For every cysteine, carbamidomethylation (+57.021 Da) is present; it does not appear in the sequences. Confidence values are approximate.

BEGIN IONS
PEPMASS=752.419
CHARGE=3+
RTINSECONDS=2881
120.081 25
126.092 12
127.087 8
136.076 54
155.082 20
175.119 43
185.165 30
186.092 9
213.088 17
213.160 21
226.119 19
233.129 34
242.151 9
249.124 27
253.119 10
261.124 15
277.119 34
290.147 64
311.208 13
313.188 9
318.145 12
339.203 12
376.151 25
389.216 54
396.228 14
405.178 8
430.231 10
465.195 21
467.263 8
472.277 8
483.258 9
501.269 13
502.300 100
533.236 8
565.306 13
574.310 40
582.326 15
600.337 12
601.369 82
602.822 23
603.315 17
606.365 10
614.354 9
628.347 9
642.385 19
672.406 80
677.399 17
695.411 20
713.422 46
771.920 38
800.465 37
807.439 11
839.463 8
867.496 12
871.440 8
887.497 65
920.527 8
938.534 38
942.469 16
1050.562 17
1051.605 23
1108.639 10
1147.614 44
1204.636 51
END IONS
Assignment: [Acetyl]-VISTAKAPGAIGPYSQAVLVDR
Chance of being right: 60%
Other candidates: VISTAK[Acetyl]APGAIGPYSQAVLVDR (prob. 40%)
Localization is not certain.
Protein match: 2-iminobutanoate/2-iminopropanoate deaminase (RIDA, P52758)
Taxon: Homo sapiens
Measured neutral mass: 2254.235 Da
Assignments for the first candidate: 127.087 is int PG-CO; 136.076 is Imm-Y; 155.082 is int PG; 175.119 is y1; 185.165 is int VL-CO; 213.160 is int VL; 226.119 is int APG; 233.129 is int PY-CO; 242.151 is int GAI; 261.124 is int PY; 290.147 is y2; 318.145 is int GPY; 339.203 is int PGAI; 389.216 is y3; 396.228 is int PGAIG; 405.178 is int GPYS; 502.300 is y4; 565.306 is y10-H2O²⁺; 574.310 is y10²⁺; 601.369 is y5; 602.822 is y11²⁺; 642.385 is b6; 672.406 is y6; 695.411 is b7-H2O; 713.422 is b7; 771.920 is y15²⁺; 800.465 is y7; 807.439 is y16²⁺; 867.496 is b9; 887.497 is y8; 920.527 is b10-H2O; 938.534 is b10; 1050.562 is y9; 1108.639 is b12; 1147.614 is y10; 1204.636 is y11

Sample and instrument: The biological source of the sample is Homo sapiens. Digestion: trypsin. Fragmentation by HCD.